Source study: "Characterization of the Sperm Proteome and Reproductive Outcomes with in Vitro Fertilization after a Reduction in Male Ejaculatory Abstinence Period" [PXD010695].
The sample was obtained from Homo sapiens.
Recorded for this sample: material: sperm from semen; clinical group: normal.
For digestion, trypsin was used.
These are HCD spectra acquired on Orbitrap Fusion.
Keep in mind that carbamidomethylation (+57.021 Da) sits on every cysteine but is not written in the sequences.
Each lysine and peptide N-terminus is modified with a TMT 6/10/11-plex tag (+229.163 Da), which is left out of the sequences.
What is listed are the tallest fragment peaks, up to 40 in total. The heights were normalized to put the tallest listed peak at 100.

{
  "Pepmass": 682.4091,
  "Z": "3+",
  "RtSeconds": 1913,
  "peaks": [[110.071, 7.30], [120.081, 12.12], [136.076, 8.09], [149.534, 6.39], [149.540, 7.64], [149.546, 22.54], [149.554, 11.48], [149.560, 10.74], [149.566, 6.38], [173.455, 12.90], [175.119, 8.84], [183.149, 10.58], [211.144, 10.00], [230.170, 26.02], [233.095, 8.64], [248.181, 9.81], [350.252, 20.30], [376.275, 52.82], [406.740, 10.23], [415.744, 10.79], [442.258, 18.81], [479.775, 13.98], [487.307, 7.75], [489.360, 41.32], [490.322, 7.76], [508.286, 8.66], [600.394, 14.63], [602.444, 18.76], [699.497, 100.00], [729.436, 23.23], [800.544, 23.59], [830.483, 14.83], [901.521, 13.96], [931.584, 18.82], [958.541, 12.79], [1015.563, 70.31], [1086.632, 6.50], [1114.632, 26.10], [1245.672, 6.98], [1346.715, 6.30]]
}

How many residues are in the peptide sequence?
16 amino acid residues.

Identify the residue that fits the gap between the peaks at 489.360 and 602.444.
The residue mass of leucine or isoleucine (L/I) is 113.084, which matches the gap of 113.084.

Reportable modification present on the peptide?
No reportable modification.

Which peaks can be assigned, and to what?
[(183.15, "int(PL-CO)"), (211.14, "int(PL)"), (230.17, "cleaved tag"), (233.10, "int(MT)"), (350.25, "y4 2+"), (376.28, "y1"), (487.31, "b3"), (489.36, "y2"), (600.39, "b4"), (602.44, "y3"), (699.50, "y4"), (729.44, "b5"), (800.54, "y5"), (830.48, "b6"), (901.52, "b7"), (931.58, "y6"), (958.54, "b8"), (1015.56, "b9"), (1086.63, "a10"), (1114.63, "b10"), (1245.67, "b11"), (1346.72, "b12")]

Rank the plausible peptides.
SLGIETAGGVMTPLIK - very strong

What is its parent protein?
Heat shock-related 70 kDa protein 2 (HSPA2, P54652), residues 403 to 418.